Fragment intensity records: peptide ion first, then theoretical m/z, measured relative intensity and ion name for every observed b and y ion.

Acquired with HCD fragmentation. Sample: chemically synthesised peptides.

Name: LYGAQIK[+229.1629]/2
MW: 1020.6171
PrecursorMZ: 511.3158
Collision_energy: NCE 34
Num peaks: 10
277.155 180 b2+
334.176 320 b3+
376.276 999 y1+
405.213 40 b4+
454.774 30 y6++
489.360 769 y2+
617.418 430 y3+
688.456 120 y4+
745.477 789 y5+
908.540 30 y6+

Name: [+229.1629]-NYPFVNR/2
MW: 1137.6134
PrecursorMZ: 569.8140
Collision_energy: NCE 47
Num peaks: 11
175.119 739 y1+
289.162 110 y2+
316.679 10 y5++
344.213 999 b1+
388.230 70 y3+
507.276 889 b2+
535.299 30 y4+
604.329 80 b3+
632.352 130 y5+
751.398 110 b4+
795.415 30 y6+

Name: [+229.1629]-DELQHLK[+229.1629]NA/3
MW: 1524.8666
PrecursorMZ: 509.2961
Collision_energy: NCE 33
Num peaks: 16
204.098 20 y2+
345.197 200 b1+
406.253 270 y5++
426.724 809 b5++
470.282 90 y6++
474.240 450 b2+
483.266 200 b6++
526.824 20 y7++
561.356 789 y3+
587.324 470 b3+
591.346 20 y8++
661.895 10 b7++
674.440 450 y4+
715.382 999 b4+
811.499 190 y5+
852.441 70 b5+

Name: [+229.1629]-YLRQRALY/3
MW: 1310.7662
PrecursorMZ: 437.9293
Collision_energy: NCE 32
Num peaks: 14
182.081 999 y1+
295.165 128 y2+
331.713 435 b3++
393.234 666 b1+
395.742 102 b4++
403.735 51 y6++
460.277 205 y7++
473.793 102 b5++
506.318 307 b2+
509.311 77 b6++
522.303 179 y4+
565.853 51 b7++
650.362 461 y5+
662.419 26 b3+

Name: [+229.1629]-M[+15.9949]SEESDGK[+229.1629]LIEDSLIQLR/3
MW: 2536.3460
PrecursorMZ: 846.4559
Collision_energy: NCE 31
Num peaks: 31
175.119 160 y1+
288.203 20 y2+
377.206 60 b1+
416.262 40 y3+
464.238 10 b2+
529.346 20 y4+
593.280 20 b3+
642.430 10 y5+
669.834 80 b8++
722.323 40 b4+
726.376 100 b9++
729.462 400 y6+
778.982 20 y11++
782.918 90 b10++
807.493 999 y12++
844.489 60 y7+
865.006 30 y13++
904.953 250 b12++
908.523 90 y14++
924.382 230 b6+
948.469 50 b13++
973.044 110 y15++
973.531 170 y8+
1005.011 70 b14++
1037.565 90 y16++
1061.553 60 b15++
1081.081 120 y17++
1086.615 70 y9+
1125.582 50 b16++
1182.124 50 b17++
1199.699 50 y10+

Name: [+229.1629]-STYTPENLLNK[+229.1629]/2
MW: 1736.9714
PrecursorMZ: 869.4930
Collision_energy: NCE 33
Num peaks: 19
317.202 330 b1+
376.276 500 y1+
418.250 340 b2+
490.319 559 y2+
528.816 40 y7++
581.313 519 b3+
603.403 320 y3+
682.361 999 b4+
716.487 160 y4+
830.530 200 y5+
908.456 100 b6+
959.572 50 y6+
1022.499 190 b7+
1056.625 939 y7+
1135.583 170 b8+
1157.673 240 y8+
1248.667 130 b9+
1320.736 70 y9+
1362.710 90 b10+

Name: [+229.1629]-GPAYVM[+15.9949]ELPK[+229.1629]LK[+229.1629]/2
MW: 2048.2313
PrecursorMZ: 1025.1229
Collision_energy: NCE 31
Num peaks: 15
287.192 130 b1+
376.276 509 y1+
455.282 160 b3+
489.360 130 y2+
618.345 380 b4+
717.413 340 b5+
780.947 140 b10++
837.489 270 b11++
864.449 90 b6+
882.031 290 y11++
943.670 999 y4+
1056.755 280 y5+
1106.575 320 b8+
1185.797 120 y6+
1332.833 190 y7+